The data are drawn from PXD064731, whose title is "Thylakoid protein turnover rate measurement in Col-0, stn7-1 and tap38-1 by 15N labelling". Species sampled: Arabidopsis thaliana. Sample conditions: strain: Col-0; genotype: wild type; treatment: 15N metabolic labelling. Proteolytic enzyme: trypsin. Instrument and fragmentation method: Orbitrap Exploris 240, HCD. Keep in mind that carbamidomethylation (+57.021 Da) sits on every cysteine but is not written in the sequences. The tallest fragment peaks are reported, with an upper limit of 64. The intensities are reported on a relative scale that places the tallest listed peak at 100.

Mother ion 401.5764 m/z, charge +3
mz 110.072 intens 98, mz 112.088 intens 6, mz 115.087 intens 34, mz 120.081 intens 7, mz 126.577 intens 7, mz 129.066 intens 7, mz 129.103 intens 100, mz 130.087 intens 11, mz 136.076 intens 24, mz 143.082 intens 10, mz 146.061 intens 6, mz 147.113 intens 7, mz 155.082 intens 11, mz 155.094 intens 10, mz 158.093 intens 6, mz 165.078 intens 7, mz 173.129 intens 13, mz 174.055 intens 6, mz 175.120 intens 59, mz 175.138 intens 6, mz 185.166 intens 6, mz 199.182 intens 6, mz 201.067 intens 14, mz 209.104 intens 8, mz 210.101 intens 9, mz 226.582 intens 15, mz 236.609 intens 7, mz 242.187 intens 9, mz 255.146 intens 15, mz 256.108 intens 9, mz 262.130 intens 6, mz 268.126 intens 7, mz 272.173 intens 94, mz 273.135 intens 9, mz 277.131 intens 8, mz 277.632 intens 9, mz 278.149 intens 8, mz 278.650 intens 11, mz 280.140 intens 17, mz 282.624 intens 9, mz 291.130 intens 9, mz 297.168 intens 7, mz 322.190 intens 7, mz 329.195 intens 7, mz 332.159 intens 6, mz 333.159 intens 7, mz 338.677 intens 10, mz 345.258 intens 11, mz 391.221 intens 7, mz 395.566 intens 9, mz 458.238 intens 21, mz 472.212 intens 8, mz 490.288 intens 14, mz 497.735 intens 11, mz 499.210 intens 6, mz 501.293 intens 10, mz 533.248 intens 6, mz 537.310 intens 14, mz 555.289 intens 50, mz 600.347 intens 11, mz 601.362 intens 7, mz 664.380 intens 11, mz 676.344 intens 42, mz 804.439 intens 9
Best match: KGVLKPQEFR picked at isotope +1
Reliability: 0.80
Neutral mass: 1201.707 Da (M+1 peak)
Labelled peaks: 175.120 = y1 | 676.344 = y5 | 537.310 = y9^2 | 338.677 = y5^2 | 395.566 = precursor-17^3 | 804.439 = y6 | 601.362 = precursor^2 | 120.081 = immonium F | 322.190 = y2 | 158.093 = y1-17 | 112.088 = immonium R-17
Another precursor seems to contribute: RPHVIVATPGR, 3+, precursor 401.58. Ions: 329.195 = y3 | 391.221 = b3 | 490.288 = b4 | 600.347 = y6